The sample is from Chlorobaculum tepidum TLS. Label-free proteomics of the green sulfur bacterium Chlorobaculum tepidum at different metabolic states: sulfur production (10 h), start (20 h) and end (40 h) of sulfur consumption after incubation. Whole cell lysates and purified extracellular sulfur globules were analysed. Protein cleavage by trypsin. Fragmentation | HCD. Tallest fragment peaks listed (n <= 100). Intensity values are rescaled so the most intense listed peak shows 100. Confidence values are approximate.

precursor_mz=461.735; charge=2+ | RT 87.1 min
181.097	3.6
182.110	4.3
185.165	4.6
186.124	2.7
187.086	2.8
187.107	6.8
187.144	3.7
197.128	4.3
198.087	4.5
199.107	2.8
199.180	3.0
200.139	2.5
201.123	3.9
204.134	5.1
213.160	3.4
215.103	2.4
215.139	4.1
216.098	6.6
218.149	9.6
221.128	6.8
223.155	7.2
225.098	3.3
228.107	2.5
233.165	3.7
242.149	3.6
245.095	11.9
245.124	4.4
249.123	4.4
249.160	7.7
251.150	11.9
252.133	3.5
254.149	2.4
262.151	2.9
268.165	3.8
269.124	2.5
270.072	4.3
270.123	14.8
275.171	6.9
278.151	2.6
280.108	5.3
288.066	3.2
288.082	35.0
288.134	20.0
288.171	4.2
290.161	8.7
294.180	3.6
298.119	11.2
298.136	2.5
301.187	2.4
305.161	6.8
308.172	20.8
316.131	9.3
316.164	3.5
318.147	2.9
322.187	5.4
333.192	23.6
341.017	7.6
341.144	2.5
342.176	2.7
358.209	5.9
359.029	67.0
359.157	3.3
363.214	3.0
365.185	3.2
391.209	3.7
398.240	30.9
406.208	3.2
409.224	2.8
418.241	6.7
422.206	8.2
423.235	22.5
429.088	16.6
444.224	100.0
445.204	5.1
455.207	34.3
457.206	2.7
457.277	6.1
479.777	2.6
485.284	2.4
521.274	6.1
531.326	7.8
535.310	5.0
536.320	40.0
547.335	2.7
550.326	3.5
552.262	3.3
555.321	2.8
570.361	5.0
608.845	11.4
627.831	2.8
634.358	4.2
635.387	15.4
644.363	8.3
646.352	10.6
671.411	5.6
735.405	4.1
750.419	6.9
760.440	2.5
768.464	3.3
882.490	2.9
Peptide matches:
#1 DGDVITFR | 99%
PTMs: none; Elemental formula: C40H63N11O14; Monoisotopic mass: 921.4556 Da; Matched intensity: 16%; Bond coverage: 5 of 7; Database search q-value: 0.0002; Protein match: Ribosome-binding ATPase YchF (ychF, Q8KFN7); Stretches of unproven order: D1-G2, F7-R8
Ion assignments: 322.19 (y2) | 423.24 (y3) | 536.32 (y4) | 635.39 (y5) | 750.42 (y6) | 288.08 (b3) | 305.16 (y2-NH3) | 406.21 (y3-NH3) | 270.07 (b3-H2O)
Looks chimeric with: HLGM(ox)PPTLVM(ox)AGK, 3+, precursor 461.91. Ions: 204.13 (y2) | 251.15 (b2) | 275.17 (y3) | 308.17 (b3) | 422.21 (y4) | 455.21 (b4) | 521.27 (y5) | 552.26 (b5) | 634.36 (y6) | 735.41 (y7)